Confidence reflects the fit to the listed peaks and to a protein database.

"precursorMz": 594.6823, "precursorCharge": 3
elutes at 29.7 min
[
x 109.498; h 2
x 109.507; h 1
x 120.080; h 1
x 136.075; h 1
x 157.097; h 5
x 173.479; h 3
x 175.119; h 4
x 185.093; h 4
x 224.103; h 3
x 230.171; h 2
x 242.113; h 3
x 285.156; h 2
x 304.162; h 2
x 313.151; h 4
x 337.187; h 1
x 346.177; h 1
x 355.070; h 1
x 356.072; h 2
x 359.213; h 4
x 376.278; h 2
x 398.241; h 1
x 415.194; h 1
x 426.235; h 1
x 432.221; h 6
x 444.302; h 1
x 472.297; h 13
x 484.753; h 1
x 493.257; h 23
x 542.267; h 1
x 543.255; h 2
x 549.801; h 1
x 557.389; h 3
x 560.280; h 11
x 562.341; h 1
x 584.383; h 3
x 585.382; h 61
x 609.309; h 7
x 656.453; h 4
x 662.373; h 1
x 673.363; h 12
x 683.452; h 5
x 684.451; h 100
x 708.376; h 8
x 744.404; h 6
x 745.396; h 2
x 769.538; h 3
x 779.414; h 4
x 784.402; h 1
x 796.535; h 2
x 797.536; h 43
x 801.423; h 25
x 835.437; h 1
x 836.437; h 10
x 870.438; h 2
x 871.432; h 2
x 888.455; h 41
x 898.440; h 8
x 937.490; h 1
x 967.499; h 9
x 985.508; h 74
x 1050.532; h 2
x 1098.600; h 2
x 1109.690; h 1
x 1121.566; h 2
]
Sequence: [+229.1629]-ELLVLPSGALQQER
Estimated probability: 99%
Calculated monoisotopic mass: 1781.0250 Da | Precursor mass error: +0.0 ppm | Intensity explained: 86% | Bond coverage: 13 of 13 | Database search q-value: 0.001 | Species: Chlamydomonas reinhardtii
Ion assignments: 175.12 y(1), 304.16 y(2), 432.22 y(3), 560.28 y(4), 673.36 y(5), 337.19 y(5)++, 744.40 y(6), 801.42 y(7), 888.46 y(8), 985.51 y(9), 493.26 y(9)++, 1098.60 y(10), 549.80 y(10)++, 359.21 b(1), 472.30 b(2), 585.38 b(3), 684.45 b(4), 797.54 b(5), 415.19 y(3)-NH3, 542.27 y(4)-H2O, 543.26 y(4)-NH3, 784.40 y(7)-NH3, 870.44 y(8)-H2O, 871.43 y(8)-NH3, 967.50 y(9)-H2O, 444.30 a(2), 557.39 a(3), 656.45 a(4), 769.54 a(5), 157.10 internal PS-CO, 185.09 internal PS, 224.10 internal PSG-H2O, 242.11 internal PSG, 313.15 internal PSGA, 426.24 internal PSGAL, 230.17 whole tag

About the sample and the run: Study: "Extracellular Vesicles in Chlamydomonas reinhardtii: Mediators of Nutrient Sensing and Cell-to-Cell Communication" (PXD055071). The sample was obtained from Chlamydomonas reinhardtii. Experimental condition: material: extracellular vesicles from culture medium. Digestion protease: trypsin. Run on Orbitrap Fusion, fragmented with HCD.